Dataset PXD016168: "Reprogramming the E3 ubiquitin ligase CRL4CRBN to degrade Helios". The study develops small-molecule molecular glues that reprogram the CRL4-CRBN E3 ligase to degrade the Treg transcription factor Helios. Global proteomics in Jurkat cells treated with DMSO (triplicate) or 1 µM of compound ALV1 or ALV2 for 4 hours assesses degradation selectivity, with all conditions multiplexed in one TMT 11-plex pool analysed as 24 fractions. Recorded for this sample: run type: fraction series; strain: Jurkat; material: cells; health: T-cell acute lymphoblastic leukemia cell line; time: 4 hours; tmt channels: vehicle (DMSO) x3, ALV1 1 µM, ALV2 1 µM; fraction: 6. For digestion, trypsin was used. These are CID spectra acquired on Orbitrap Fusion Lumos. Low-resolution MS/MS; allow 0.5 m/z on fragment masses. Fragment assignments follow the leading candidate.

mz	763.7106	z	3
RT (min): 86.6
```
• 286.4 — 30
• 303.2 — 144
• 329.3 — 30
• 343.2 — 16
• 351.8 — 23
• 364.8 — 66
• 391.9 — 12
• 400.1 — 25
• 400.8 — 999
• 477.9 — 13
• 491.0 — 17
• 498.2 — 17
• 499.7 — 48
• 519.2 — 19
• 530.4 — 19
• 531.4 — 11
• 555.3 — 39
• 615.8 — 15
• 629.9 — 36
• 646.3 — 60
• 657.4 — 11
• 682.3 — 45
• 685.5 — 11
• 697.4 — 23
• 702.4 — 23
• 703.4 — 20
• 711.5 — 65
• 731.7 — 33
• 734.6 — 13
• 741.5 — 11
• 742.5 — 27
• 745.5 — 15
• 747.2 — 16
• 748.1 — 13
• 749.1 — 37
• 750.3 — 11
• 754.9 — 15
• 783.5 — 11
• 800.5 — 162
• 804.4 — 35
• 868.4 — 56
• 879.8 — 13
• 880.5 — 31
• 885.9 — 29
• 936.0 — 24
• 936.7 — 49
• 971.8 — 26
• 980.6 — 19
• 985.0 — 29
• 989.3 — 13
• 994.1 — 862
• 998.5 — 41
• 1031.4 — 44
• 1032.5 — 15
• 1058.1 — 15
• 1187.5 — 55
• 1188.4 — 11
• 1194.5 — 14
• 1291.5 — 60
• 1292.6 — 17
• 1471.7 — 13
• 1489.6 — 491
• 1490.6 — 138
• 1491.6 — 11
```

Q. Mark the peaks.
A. {"b5++": 400.8, "b14++": 994.1, "y11": 1489.6, "b5": 800.5, "y2": 303.2, "y11 isotope": 1490.6, "b10++": 711.5, "y9++": 646.3, "y9": 1291.5, "y6": 868.4, "b13++": 936.7, "b7++": 499.7, "y5": 682.3, "y7": 1031.4, "b7": 998.5, "b3-NH3": 555.3, "b9++": 629.9, "b11++": 804.4, "b6-NH3": 880.5, "b12++": 885.9, "b14-H2O++": 985.0, "y3-H2O": 400.1, "b10-H2O++": 702.4, "y9 isotope": 1292.6, "y7 isotope": 1032.5, "y8": 1194.5}

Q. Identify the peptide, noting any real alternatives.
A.
1) [TMT6plex]-REGIDPTPYYWYTDQR (99%)

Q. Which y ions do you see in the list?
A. y2, y5, y6, y7, y8, y9 and y11.

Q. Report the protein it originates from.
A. Asparagine--tRNA ligase, cytoplasmic (NARS1, O43776), residues 491 to 506.

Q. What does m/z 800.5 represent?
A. mz=800.5; ion=b5; description=the first 5 residues (REGID), charge 1+